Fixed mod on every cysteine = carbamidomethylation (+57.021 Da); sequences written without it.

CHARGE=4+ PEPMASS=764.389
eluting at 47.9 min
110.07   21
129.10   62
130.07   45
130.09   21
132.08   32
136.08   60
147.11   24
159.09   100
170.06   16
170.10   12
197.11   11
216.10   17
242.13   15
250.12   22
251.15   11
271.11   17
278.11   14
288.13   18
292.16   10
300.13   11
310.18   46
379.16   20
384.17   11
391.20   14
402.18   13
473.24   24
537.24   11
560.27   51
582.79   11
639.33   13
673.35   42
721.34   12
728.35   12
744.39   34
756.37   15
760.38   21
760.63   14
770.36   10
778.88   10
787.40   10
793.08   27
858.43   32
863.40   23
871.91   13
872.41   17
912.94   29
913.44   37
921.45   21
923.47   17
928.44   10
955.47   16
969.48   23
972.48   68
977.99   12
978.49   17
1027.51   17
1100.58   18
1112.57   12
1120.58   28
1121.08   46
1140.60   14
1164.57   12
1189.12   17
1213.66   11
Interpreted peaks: {"147.11": "y1 +K", "310.18": "y2 +Y", "473.24": "y3 +Y", "560.27": "y4 +S", "673.35": "y5 +L", "744.39": "y6 +A", "858.43": "y7 +N", "972.48": "y8 +N", "1100.58": "y9 +K", "1213.66": "y10 +L", "1120.58": "y18++", "1189.12": "y19++ +H", "793.08": "y19+++", "288.13": "b2 +WT", "402.18": "b3 +N", "872.41": "b7", "871.91": "b13++", "921.45": "b14++ +V", "977.99": "b15++ +L", "129.10": "y1-H2O", "130.09": "y1-NH3", "292.16": "y2-H2O", "384.17": "b3-H2O", "863.40": "b13-NH3++", "912.94": "b14-NH3++", "969.48": "b15-NH3++", "216.10": "int TN", "250.12": "int NY-CO", "251.15": "int IH", "278.11": "int NY", "300.13": "int NNA", "379.16": "int TNY", "391.20": "int NYI", "110.07": "H immonium", "136.08": "Y immonium", "159.09": "W immonium", "913.44": "b14-NH3++ M+1", "978.49": "b15++ M+1", "1121.08": "y18++ M+1"}
Sequences that fit:
  WTNYIHGWQDRWVVLKNNALSYYK (high)
Modified residues: none
Bond coverage: 16 of 23
Protein: Ceramide transfer protein (CERT1, Q9Y5P4)
Position in protein: 33-56
Species: Homo sapiens
Measured neutral mass: 3053.527 Da

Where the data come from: Taxonomy: Homo sapiens. Digestion was done with trypsin. The fragmentation method was HCD.